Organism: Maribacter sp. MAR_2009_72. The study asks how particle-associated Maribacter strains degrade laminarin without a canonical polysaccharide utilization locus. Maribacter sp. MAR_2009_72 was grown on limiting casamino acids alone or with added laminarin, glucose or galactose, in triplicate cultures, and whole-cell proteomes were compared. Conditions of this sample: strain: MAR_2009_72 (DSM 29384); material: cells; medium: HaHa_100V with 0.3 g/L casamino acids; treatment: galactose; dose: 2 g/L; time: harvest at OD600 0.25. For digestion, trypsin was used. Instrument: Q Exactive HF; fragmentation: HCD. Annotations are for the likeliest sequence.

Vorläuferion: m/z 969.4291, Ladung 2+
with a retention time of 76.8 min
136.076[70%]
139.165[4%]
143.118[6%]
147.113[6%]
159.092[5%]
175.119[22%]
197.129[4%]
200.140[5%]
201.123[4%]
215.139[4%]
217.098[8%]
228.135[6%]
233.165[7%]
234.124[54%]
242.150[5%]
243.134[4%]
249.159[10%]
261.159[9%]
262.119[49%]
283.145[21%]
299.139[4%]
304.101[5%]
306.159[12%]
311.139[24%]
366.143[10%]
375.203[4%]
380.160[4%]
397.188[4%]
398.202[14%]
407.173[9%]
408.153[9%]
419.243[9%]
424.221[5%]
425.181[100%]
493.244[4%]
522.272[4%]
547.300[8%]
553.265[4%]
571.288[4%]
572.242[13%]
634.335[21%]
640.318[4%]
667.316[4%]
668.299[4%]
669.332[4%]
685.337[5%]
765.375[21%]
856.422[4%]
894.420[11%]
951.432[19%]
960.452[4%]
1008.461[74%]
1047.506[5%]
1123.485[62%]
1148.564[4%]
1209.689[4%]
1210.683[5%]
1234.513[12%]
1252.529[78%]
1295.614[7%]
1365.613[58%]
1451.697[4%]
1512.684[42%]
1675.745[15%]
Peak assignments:
- 175.119: y1 +R
- 306.159: y2 +M
- 419.243: y3 +L
- 547.300: y4 +Q
- 634.335: y5 +S
- 765.375: y6 +M
- 894.420: y7 +E
- 951.432: y8 +G
- 1008.461: y9 +G
- 1123.485: y10 +D
- 1252.529: y11 +E
- 1365.613: y12 +L
- 1512.684: y13 +F
- 1675.745: y14 +Y
- 1234.513: y11-H2O
- 408.153: b3-H2O
- 215.139: LE-CO internal
- 233.165: FL-CO internal
- 242.150: QL internal
- 243.134: LE internal
- 261.159: FL internal
- 283.145: FY-CO internal
- 311.139: FY internal
- 424.221: YFL internal
- 553.265: YFLE internal
- 571.288: FYFL internal
- 136.076: immonium Y
Proposed peptide: DFYFLEDGGEMSQLMR
Match confidence: firm
Molecular formula: C85H124N20O28S2; Precursor mass error: +5.2 ppm; Share of listed intensity explained: 62%; Backbone bonds with an ion: 14 of 15; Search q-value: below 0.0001; Measured neutral mass: 1936.844 Da; Order not fixed by the main ion series: D1-F2